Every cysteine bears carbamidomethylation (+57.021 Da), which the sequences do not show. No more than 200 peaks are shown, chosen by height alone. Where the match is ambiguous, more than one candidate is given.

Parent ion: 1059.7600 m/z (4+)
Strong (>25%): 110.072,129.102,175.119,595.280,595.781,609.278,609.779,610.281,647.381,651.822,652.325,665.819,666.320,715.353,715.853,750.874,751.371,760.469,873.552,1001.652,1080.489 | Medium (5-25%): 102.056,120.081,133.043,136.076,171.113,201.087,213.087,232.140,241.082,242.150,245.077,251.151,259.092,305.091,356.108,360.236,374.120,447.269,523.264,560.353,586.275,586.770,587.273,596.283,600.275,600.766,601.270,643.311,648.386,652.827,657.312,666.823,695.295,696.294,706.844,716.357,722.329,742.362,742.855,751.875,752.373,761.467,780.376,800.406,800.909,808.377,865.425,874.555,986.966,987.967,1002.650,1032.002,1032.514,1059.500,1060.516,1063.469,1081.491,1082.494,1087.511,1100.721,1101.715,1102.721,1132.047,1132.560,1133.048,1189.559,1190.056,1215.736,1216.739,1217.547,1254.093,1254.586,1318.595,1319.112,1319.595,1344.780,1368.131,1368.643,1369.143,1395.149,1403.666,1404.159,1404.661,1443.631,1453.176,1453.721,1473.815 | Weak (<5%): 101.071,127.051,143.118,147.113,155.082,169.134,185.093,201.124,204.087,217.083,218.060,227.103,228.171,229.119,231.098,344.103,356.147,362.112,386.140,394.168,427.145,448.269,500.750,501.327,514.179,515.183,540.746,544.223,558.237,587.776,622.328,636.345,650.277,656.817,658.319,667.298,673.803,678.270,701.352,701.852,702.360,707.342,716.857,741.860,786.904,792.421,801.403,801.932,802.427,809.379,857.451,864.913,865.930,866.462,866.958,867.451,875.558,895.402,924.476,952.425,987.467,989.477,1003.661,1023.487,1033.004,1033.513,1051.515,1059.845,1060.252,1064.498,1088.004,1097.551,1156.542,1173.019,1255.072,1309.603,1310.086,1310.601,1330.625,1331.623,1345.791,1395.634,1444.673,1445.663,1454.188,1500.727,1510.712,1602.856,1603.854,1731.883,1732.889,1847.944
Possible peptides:
* CGSGPVHISGQHLVAVEEDAESEDEEEEDVKLLSISGKR isolated at M+1 [90%]
Mods: only the fixed ones
Calculated monoisotopic mass: 4233.9972 Da
Matched intensity: 74%
Measured neutral mass: 4235.011 Da (M+1 peak)
Stretches of unproven order: C1-G2, P5-V6, A20-E21, S22-D24, G37-K38
Labelled peaks:
| m/z | ion |
|---|---|
| 175.119 | y1 |
| 360.236 | y3 |
| 447.269 | y4 |
| 560.353 | y5 |
| 647.381 | y6 |
| 760.469 | y7 |
| 873.552 | y8 |
| 1001.652 | y9 |
| 501.327 | y9^2+ |
| 1100.721 | y10 |
| 1215.736 | y11 |
| 1344.780 | y12 |
| 1473.815 | y13 |
| 1602.856 | y14 |
| 801.932 | y14^2+ |
| 1731.883 | y15 |
| 866.462 | y15^2+ |
| 1032.002 | y18^2+ |
| 1132.047 | y20^2+ |
| 1189.559 | y21^2+ |
| 1254.093 | y22^2+ |
| 1318.595 | y23^2+ |
| 1368.131 | y24^2+ |
| 1403.666 | y25^2+ |
| 1453.176 | y26^2+ |
| 218.060 | b2 |
| 305.091 | b3 |
| 362.112 | b4 |
| 558.237 | b6 |
| 695.295 | b7 |
| 808.377 | b8 |
| 895.402 | b9 |
| 952.425 | b10 |
| 1080.489 | b11 |
| 540.746 | b11^2+ |
| 1217.547 | b12 |
| 609.278 | b12^2+ |
| 1330.625 | b13 |
| 665.819 | b13^2+ |
| 715.353 | b14^2+ |
| 1500.727 | b15 |
| 750.874 | b15^2+ |
| 800.406 | b16^2+ |
| 864.913 | b17^2+ |
| 986.966 | b19^2+ |
| 857.451 | y15-18^2+ |
| 1023.487 | y18-17^2+ |
| 1087.511 | y19-18^2+ |
| 1309.603 | y23-18^2+ |
| 1310.086 | y23-17^2+ |
| 1395.149 | y25-17^2+ |
| 1444.673 | y26-17^2+ |
| 344.103 | b4-18 |
| 1063.469 | b11-17 |
| 600.275 | b12-18^2+ |
| 600.766 | b12-17^2+ |
| 656.817 | b13-18^2+ |
| 657.312 | b13-17^2+ |
| 706.844 | b14-17^2+ |
| 741.860 | b15-18^2+ |
| 742.362 | b15-17^2+ |
| 133.043 | a1 |
| 667.298 | a7 |
| 780.376 | a8 |
| 1059.500 | precursor^4+ |
| 143.118 | internal VA-28 |
| 155.082 | internal GP |
| 171.113 | internal VA |
| 201.087 | internal AE |
| 201.124 | internal IS |
| 217.083 | internal ES |
| 228.171 | internal VK |
| 229.119 | internal VE |
| 231.098 | internal EE-28 |
| 241.082 | internal EE-18 |
| 245.077 | internal ED |
| 251.151 | internal HI |
| 259.092 | internal EE |
| 356.108 | internal EED-18 |
| 374.120 | internal EED |
| 101.071 | immonium Q |
| 102.056 | immonium E |
| 110.072 | immonium H |
| 448.269 | y4 isotope |
| 601.270 | b12-17^2+ isotope |
| 609.779 | b12^2+ isotope |
| 610.281 | b12^2+ 2nd isotope |
| 648.386 | y6 isotope |
| 666.320 | b13^2+ isotope |
| 666.823 | b13^2+ 2nd isotope |
| 696.294 | b7 isotope |
| 707.342 | b14-17^2+ isotope |
| 715.853 | b14^2+ isotope |
| 716.357 | b14^2+ 2nd isotope |
| 716.857 | b14^2+ 3rd isotope |
| 751.371 | b15^2+ isotope |
| 751.875 | b15^2+ 2nd isotope |
| 752.373 | b15^2+ 3rd isotope |
| 761.467 | y7 isotope |
| 800.909 | b16^2+ isotope |
| 802.427 | y14^2+ isotope |
| 809.379 | b8 isotope |
| 866.958 | y15^2+ isotope |
| 874.555 | y8 isotope |
| 875.558 | y8 2nd isotope |
| 987.467 | b19^2+ isotope |
| 987.967 | b19^2+ 2nd isotope |
| 1002.650 | y9 isotope |
| 1003.661 | y9 2nd isotope |
| 1081.491 | b11 isotope |
| 1082.494 | b11 2nd isotope |
| 1088.004 | y19-18^2+ isotope |
| 1101.715 | y10 isotope |
| 1102.721 | y10 2nd isotope |
| 1190.056 | y21^2+ isotope |
| 1216.739 | y11 isotope |
| 1254.586 | y22^2+ isotope |
| 1331.623 | b13 isotope |
| 1345.791 | y12 isotope |
| 1368.643 | y24^2+ isotope |
| 1369.143 | y24^2+ 2nd isotope |
| 1404.159 | y25^2+ isotope |
| 1404.661 | y25^2+ 2nd isotope |
| 1603.854 | y14 isotope |
| 1732.889 | y15 isotope |

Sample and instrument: The biological material was derived from Homo sapiens. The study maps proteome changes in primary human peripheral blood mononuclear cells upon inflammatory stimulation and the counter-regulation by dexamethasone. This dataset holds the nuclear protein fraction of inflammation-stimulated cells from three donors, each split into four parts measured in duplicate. Sample conditions: material: peripheral blood mononuclear cells; treatment: inflammatory stimulation; extract: nuclear proteins; method: Q Exactive LC-MS/MS. The peptides result from digestion with trypsin. Fragmentation technique: HCD.